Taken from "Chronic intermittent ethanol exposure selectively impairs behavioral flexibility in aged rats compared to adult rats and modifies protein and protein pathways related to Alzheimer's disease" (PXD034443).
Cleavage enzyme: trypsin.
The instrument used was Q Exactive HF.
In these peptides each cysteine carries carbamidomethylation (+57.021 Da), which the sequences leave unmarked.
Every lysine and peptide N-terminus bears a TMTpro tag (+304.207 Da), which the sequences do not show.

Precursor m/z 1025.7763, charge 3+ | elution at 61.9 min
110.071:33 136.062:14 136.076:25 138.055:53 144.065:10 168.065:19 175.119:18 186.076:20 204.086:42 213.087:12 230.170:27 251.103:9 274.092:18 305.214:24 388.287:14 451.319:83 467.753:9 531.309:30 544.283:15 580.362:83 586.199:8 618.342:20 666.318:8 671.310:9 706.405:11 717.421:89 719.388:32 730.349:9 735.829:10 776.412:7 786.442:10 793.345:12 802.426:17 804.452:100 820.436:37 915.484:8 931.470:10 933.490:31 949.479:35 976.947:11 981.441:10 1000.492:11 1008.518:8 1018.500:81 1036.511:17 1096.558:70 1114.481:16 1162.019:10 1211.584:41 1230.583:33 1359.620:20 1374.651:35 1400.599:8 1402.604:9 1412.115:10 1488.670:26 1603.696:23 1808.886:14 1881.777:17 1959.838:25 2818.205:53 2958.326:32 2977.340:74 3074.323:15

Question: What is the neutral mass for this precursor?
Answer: 3074.307 Da, from (m/z − 1.00728) × 3.

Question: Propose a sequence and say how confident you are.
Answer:
#1 PESTTES(ph)PDEEDYDYESHEK	0.99

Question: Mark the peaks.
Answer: 804.452 y4 | 717.421 y3 | 451.319 y1 | 580.362 y2 | 1018.500 b7-H3PO4 | 1096.558 y6 | 1211.584 y7 | 820.436 b5 | 949.479 b6 | 1374.651 y8 | 1230.583 b9-H3PO4 | 110.071 immonium H | 719.388 b4 | 933.490 y5 | 531.309 b2 | 1488.670 b11-H3PO4 | 136.076 immonium Y | 1959.838 y13 | 305.214 whole tag | 1603.696 b12-H3PO4 | 1359.620 b10-H3PO4 | 618.342 b3 | 1881.777 b14-H3PO4 | 802.426 b5-H2O | 213.087 internal PD | 931.470 b6-H2O | 786.442 y4-H2O | 915.484 y5-H2O | 586.199 internal PDEED

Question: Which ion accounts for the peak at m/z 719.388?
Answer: The peak at m/z 719.388 belongs to b4, i.e. the first 4 residues (PEST), charge 1+.

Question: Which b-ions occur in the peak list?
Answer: b2, b3, b4, b5 and b6.

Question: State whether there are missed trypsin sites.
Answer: Missed cleavages: none.